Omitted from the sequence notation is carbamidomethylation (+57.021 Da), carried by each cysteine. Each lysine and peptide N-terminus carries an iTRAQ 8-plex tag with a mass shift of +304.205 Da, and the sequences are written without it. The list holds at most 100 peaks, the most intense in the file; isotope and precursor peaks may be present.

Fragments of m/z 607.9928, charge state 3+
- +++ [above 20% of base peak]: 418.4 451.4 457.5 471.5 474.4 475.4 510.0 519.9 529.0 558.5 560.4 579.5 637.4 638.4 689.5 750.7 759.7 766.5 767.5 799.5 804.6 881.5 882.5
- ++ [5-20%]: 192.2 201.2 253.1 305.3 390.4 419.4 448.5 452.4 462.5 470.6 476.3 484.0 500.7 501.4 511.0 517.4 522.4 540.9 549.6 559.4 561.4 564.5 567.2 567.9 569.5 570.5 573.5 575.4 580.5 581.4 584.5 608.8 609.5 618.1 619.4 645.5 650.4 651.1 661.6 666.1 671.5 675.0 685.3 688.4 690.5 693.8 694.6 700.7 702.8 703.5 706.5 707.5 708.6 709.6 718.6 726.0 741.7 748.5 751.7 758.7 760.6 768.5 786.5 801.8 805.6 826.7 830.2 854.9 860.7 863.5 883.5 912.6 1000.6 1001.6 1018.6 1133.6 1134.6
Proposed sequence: IGITN(+0.98)HDEYSLVR, 0.99
Molecular formula: C73[13C]7H128N21[15N]O26 | Theoretical neutral mass: 1820.9575 Da | From protein: Talin 1 (Tln1, G3V852)
Labelled peaks: 881.5 y7, 637.4 y5, 475.4 b2, 418.4 b1, 766.5 y6, 510.0 y8++, 519.9 b7-H2O++, 882.5 y7 isotope, 804.6 b5, 471.5 b6++, 560.4 a3, 474.4 y4, 529.0 b7++, 689.5 b4, 638.4 y5 isotope, 767.5 y6 isotope, 462.5 b6-H2O++, 618.1 y10++, 805.6 b5 isotope, 671.5 b4-H2O, 476.3 b2 isotope, 390.4 a1, 619.4 y5-H2O, 1133.6 y9, 690.5 b4 isotope, 1018.6 y8, 419.4 b1 isotope, 863.5 y7-H2O, 1000.6 y8-H2O, 718.6 b10++, 786.5 b5-H2O, 661.6 a4, 1134.6 y9 isotope

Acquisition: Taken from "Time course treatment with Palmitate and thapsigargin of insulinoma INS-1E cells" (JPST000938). The sample was prepared from Rattus rattus. Experimental condition: material: INS-1E insulinoma cells; strain: INS-1E. Enzyme used for proteolysis: trypsin. Setup: LTQ Orbitrap Velos, CID. Fragment masses are of low resolution, good to about 0.5 m/z.